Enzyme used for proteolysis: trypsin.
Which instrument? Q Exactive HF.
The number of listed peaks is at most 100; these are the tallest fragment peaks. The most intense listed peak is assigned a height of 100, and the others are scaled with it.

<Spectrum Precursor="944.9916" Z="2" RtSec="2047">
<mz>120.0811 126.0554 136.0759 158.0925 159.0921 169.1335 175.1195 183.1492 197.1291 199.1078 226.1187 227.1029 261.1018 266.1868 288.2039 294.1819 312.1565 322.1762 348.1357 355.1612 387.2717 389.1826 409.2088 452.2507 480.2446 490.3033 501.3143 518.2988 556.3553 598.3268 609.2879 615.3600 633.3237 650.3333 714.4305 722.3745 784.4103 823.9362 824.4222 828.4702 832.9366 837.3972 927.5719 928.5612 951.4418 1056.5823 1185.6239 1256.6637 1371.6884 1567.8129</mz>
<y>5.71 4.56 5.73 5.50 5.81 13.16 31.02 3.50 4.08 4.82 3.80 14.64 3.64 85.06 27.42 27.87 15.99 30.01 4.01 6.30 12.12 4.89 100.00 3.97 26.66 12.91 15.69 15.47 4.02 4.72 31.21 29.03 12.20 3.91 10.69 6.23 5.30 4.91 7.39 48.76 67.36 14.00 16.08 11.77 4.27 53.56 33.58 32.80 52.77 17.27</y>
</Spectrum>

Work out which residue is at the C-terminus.
Residue: arginine (R).

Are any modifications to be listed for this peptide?
Yes, this peptide carries cyclisation to pyroglutamate on the N-terminus.

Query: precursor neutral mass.
Neutral mass = 2 × (m/z − 1.00728) = 1887.969 Da.

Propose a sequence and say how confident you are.
[-17.0265]-QLPPVDAELDNVNNVLR, probability 99%

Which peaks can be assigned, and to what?
y1 +R: 175.1195
y2 +L: 288.2039
y3 +V: 387.2717
y4 +N: 501.3143
y5 +N: 615.3600
y6 +V: 714.4305
y7 +N: 828.4702
y9 +LD: 1056.5823
y10 +E: 1185.6239
y11 +A: 1256.6637
y12 +D: 1371.6884
y14 +PV: 1567.8129
y14(2+): 784.4103
y15(2+) +P: 832.9366
b3 +[-17.0265]-QLP: 322.1762
b5 +PV: 518.2988
b6 +D: 633.3237
y1-NH3: 158.0925
y5-NH3: 598.3268
y15-H2O(2+): 823.9362
y15-NH3(2+): 824.4222
a2: 197.1291
a3: 294.1819
a5: 490.3033
int PVD: 312.1565
int PPVD: 409.2088
int PPVDA: 480.2446
int PPVDAE: 609.2879

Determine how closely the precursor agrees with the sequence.
The theoretical value, m/z 944.9918, yields a relative error of -0.2 ppm.

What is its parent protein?
Prominin-1 (PROM1, O43490), residues 334 to 350.

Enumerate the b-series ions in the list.
b3, b5 and b6.